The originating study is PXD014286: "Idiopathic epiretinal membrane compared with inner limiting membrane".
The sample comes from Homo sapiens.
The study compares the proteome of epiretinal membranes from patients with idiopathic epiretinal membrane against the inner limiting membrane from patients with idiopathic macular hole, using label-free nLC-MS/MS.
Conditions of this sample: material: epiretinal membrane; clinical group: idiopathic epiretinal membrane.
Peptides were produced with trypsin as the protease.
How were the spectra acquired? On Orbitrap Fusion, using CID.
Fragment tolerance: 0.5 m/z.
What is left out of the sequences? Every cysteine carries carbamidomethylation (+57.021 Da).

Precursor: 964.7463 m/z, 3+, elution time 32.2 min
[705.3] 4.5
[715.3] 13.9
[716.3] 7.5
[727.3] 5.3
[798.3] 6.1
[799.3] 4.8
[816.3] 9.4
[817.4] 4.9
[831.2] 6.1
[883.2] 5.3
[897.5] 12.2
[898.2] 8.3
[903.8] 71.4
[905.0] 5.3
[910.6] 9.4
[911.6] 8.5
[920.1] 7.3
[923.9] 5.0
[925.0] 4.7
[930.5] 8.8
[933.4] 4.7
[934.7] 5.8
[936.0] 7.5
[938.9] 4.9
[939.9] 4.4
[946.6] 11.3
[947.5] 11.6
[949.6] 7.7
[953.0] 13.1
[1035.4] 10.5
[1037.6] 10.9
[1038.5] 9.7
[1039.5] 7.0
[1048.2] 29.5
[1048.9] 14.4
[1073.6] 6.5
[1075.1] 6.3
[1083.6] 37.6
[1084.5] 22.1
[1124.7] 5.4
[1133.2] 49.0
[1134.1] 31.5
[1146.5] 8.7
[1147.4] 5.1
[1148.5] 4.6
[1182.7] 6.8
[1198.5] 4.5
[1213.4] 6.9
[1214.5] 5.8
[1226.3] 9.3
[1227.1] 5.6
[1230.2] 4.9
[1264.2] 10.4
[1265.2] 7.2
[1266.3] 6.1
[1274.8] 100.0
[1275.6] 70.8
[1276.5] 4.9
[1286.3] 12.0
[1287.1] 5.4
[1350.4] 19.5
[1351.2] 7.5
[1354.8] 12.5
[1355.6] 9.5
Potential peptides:
* SPCPSVVAPVCGSDASTYSNECELQR plus a sodium ion in place of a proton (+21.982 Da), site not determined, possible
Peak annotations: 705.3: y5, 1035.4: y8 +SNE, 1198.5: y9 +Y, 1048.2: y18++, 1083.6: y19++ +A, 1133.2: y20++ +V, 1182.7: y21++ +V, 1226.3: y22++ +S, 1274.8: y23++ +P, 1354.8: y24++ +C, 727.3: b7, 798.3: b8 +A, 816.3: y6-H2O, 930.5: y7-H2O